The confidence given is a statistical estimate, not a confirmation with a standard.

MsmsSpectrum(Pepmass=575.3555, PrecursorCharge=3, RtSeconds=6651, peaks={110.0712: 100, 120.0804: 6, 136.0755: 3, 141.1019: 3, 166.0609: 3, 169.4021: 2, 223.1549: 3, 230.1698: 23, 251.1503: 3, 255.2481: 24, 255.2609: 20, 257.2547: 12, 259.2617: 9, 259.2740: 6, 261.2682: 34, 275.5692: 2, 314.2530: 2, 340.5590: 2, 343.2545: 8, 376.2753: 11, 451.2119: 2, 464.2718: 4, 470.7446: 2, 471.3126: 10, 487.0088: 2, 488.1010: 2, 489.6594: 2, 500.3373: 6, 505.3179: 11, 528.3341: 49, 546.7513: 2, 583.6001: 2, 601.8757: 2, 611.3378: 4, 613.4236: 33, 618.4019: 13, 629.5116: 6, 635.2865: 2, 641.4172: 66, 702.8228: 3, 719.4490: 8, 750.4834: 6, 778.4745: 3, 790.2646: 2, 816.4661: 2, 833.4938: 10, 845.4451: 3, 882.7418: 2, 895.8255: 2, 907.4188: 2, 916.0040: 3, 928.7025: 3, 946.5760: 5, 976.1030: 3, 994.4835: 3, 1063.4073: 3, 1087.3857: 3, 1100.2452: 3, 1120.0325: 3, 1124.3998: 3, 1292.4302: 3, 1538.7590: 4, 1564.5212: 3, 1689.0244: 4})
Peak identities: y1 = 376.2753, y2 = 505.3179, y3 = 618.4019, y4 = 719.4490, y5 = 833.4938, y6 = 946.5760, b1 = 343.2545, b2 = 471.3126, b3 = 528.3341, b4 = 641.4172, b5 = 778.4745, y5-NH3 = 816.4661, a3 = 500.3373, a4 = 613.4236, a5 = 750.4834, int. LH-CO = 223.1549, int. LH = 251.1503, imm H = 110.0712, intact tag = 230.1698
Proposed sequence: (tmt)-IQGLHLNTLEK(tmt) - 99%
Modified residues: a TMT 6/10/11-plex tag on the N-terminus and a TMT 6/10/11-plex tag on K11; Calculated monoisotopic mass: 1723.0398 Da; Bond coverage: 10 of 10; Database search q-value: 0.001; Protein match: WSC domain-containing protein (MGAL_10B067460, A0A8B6EF31); Neutral mass: 1723.045 Da; Order not shown by the fragments: none

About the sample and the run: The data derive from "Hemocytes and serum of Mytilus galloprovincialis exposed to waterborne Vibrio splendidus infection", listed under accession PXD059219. The sample derives from Mytilus galloprovincialis. Recorded for this sample: run type: fraction series; material: hemocytes; tmt mix: 5 control and 5 Vibrio splendidus infected pools; fraction: high pH fraction 7. The protease used was trypsin. Acquisition instrument: LTQ Orbitrap Elite.